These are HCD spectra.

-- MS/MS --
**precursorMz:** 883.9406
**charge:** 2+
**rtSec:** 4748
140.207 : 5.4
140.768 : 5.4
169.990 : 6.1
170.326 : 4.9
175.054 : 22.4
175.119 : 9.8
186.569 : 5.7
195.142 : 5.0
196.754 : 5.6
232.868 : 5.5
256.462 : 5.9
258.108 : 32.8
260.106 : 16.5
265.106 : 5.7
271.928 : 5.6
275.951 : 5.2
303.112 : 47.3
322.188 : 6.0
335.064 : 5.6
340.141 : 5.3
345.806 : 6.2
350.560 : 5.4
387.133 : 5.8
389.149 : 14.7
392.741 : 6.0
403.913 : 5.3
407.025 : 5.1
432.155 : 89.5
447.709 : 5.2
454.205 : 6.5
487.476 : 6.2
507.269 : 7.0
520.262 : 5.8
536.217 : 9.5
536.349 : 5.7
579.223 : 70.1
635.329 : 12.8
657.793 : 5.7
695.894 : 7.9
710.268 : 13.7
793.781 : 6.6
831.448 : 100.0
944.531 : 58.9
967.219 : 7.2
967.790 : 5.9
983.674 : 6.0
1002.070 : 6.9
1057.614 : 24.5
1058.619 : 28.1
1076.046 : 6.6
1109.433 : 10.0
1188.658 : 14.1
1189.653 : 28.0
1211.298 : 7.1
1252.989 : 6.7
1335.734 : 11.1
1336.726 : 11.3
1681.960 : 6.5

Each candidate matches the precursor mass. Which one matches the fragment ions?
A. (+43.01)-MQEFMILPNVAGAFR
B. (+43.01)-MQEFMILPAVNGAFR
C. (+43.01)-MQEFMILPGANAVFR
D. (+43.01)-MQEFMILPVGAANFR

The answer is D.

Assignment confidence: 0.99
What each peak is:
y8: 831.448
b3: 432.155
b4: 579.223
y9: 944.531
b2: 303.112
QE internal: 258.108
y10 isotope: 1058.619
y10: 1057.614
b1: 175.054
y11: 1188.658
b5: 710.268
y6: 635.329
y12 isotope: 1336.726
y12: 1335.734
y1: 175.119
QEFM internal: 536.217
y4: 507.269
y2: 322.188